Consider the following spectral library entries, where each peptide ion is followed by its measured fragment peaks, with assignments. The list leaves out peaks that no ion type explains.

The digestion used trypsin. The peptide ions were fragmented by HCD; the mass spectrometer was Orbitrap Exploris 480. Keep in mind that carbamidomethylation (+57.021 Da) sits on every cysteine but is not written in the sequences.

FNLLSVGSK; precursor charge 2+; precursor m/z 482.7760
<p m="120.081" h="100"/> <imm(F)>
<p m="129.102" h="20"/> <y1-H2O>
<p m="130.086" h="9"/> <y1-NH3>
<p m="147.113" h="18"/> <y1>
<p m="173.128" h="3"/> <internal LS-CO>
<p m="183.113" h="4"/> <internal LS-H2O>
<p m="187.108" h="3"/> <y4-NH3²⁺>
<p m="199.180" h="4"/> <internal LL-CO>
<p m="200.139" h="4"/> <internal NL-CO>
<p m="201.123" h="4"/> <internal LS>
<p m="227.176" h="3"/> <internal LL>
<p m="228.134" h="5"/> <internal NL>
<p m="245.092" h="11"/> <b2-NH3>
<p m="262.118" h="41"/> <b2>
<p m="291.166" h="16"/> <y3>
<p m="375.203" h="6"/> <b3>
<p m="390.235" h="8"/> <y4>
<p m="477.266" h="42"/> <y5>
<p m="590.349" h="33"/> <y6>
<p m="703.433" h="39"/> <y7>
<p m="800.449" h="6"/> <y8-NH3>
<p m="817.476" h="19"/> <y8>
Probability: 0.99

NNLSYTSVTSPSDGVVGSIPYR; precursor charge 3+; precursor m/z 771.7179
<p m="175.119" h="24"/> <y1>
<p m="212.066" h="14"/> <b2-NH3>
<p m="229.093" h="87"/> <b2>
<p m="342.176" h="19"/> <b3>
<p m="435.234" h="41"/> <y3>
<p m="623.823" h="23"/> <y12²⁺>
<p m="635.352" h="18"/> <y5>
<p m="692.372" h="100"/> <y6>
<p m="791.440" h="90"/> <y7>
<p m="861.412" h="9"/> <b8-H2O>
<p m="947.531" h="15"/> <y9>
<p m="1062.551" h="12"/> <y10>
<p m="1149.589" h="9"/> <y11>
<p m="1246.644" h="22"/> <y12>
Probability: 0.99

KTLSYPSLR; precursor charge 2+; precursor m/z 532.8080
<p m="101.107" h="13"/> <a1>
<p m="136.075" h="17"/> <imm(Y)>
<p m="175.119" h="41"/> <y1>
<p m="228.134" h="12"/> <y4-NH3²⁺>
<p m="230.149" h="11"/> <b2>
<p m="472.287" h="31"/> <y4>
<p m="618.321" h="9"/> <y5-NH3>
<p m="635.350" h="81"/> <y5>
<p m="722.382" h="59"/> <y6>
<p m="835.467" h="85"/> <y7>
<p m="918.506" h="16"/> <y8-H2O>
<p m="936.513" h="100"/> <y8>
Probability: 0.99

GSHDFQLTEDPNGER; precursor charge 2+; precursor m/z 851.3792
<p m="110.071" h="16"/> <imm(H)>
<p m="175.119" h="46"/> <y1>
<p m="253.092" h="9"/> <internal HD>
<p m="264.107" h="7"/> <b3-H2O>
<p m="282.119" h="20"/> <b3>
<p m="379.139" h="4"/> <b4-H2O>
<p m="397.145" h="35"/> <b4>
<p m="516.219" h="8"/> <a5>
<p m="544.214" h="23"/> <b5>
<p m="572.278" h="100"/> <y5>
<p m="654.255" h="4"/> <b6-H2O>
<p m="672.273" h="28"/> <b6>
<p m="687.304" h="15"/> <y6>
<p m="757.356" h="3"/> <a7>
<p m="767.350" h="4"/> <b7-H2O>
<p m="770.840" h="4"/> <y13-NH3²⁺>
<p m="779.348" h="35"/> <y13²⁺>
<p m="785.354" h="25"/> <b7>
<p m="816.341" h="14"/> <y7>
<p m="842.366" h="22"/> <parent-H2O²⁺>
<p m="842.863" h="27"/> <parent-NH3²⁺>
<p m="868.397" h="4"/> <b8-H2O>
<p m="886.397" h="7"/> <b8>
<p m="917.394" h="46"/> <y8>
<p m="1015.443" h="7"/> <b9>
<p m="1030.478" h="40"/> <y9>
<p m="1112.467" h="5"/> <b10-H2O>
<p m="1130.471" h="32"/> <b10>
<p m="1140.531" h="3"/> <y10-H2O>
<p m="1141.503" h="9"/> <y10-NH3>
<p m="1158.537" h="29"/> <y10>
<p m="1305.605" h="29"/> <y11>
<p m="1420.634" h="28"/> <y12>
Probability: 0.99